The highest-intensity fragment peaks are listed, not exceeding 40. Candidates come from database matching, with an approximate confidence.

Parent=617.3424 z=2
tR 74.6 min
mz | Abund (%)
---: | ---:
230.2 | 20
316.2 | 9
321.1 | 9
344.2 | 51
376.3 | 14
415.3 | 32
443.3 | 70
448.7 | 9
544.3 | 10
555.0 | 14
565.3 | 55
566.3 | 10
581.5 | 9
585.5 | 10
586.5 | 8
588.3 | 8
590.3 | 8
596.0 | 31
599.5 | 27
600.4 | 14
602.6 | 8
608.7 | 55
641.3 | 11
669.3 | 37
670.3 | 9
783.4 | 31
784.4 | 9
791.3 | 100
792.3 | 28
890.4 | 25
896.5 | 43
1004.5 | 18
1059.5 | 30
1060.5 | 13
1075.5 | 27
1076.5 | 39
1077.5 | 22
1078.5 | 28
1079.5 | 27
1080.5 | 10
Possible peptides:
1. (tmt)-NVPENLYR - confident, 99%
Molecular formula: C52[13C]4H89N14[15N]O16; Calculated mass: 1232.6716 Da; Precursor error: -1.1 ppm; Explained intensity: 62%; Cleavages seen: 6 of 7; Neutral mass: 1232.670 Da; Order not shown by the fragments: P3-E4
Labelled peaks: 565.3 -> y4, 791.3 -> y6, 890.4 -> y7, 344.2 -> b1, 443.3 -> b2, 669.3 -> b4, 783.4 -> b5, 896.5 -> b6, 1059.5 -> b7, 321.1 -> y2-NH3, 316.2 -> a1, 415.3 -> a2, 608.7 -> precursor-H2O++, 566.3 -> y4 M+1, 670.3 -> b4 M+1, 784.4 -> b5 M+1, 792.3 -> y6 M+1, 1060.5 -> b7 M+1

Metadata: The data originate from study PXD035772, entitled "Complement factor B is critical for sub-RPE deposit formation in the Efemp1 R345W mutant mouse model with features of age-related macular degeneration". The sample material stems from Mus musculus. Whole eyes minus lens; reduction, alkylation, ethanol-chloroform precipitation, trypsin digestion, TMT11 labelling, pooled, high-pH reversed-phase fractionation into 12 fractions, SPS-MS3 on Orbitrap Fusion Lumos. Cleavage enzyme: trypsin. Peptides were fragmented with CID and the spectra were recorded on Orbitrap Fusion Lumos. Fragments were measured at unit resolution, so match them within 0.5 m/z.